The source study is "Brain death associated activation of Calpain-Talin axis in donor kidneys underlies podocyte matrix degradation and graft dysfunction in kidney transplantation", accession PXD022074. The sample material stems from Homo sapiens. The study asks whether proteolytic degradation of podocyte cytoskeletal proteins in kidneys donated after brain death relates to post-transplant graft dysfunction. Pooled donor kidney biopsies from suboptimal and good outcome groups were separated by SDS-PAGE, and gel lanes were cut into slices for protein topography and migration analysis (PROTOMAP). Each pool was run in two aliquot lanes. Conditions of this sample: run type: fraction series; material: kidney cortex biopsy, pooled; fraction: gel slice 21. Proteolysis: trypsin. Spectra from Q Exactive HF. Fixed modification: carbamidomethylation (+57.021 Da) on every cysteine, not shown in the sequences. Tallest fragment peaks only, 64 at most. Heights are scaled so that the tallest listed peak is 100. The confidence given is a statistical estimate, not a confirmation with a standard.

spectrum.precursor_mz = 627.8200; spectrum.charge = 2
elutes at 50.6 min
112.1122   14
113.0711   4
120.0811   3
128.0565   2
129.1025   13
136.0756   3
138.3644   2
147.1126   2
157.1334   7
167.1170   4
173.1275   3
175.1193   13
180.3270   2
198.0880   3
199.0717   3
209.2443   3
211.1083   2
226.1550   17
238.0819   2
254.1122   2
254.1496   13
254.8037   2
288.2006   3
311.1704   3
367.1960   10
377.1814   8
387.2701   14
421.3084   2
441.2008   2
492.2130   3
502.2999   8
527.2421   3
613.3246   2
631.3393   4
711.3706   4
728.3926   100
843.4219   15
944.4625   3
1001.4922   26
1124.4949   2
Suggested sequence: (+26.02)-LNGTDPEDVIR
ID confidence: strong, 85%
Modified residues: an acetaldehyde adduct on the N-terminus
Calculated mass: 1253.6252 Da
Explained intensity: 73%
Cleavages seen: 9 of 10
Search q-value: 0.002
Measured neutral mass: 1253.625 Da
Assigned peaks: 112.1122 a1 | 175.1193 y1 | 226.1550 a2 | 254.1496 b2 | 288.2006 y2 | 311.1704 b3 | 387.2701 y3 | 502.2999 y4 | 527.2421 b5 | 613.3246 y5-18 | 631.3393 y5 | 711.3706 y6-17 | 728.3926 y6 | 843.4219 y7 | 944.4625 y8 | 1001.4922 y9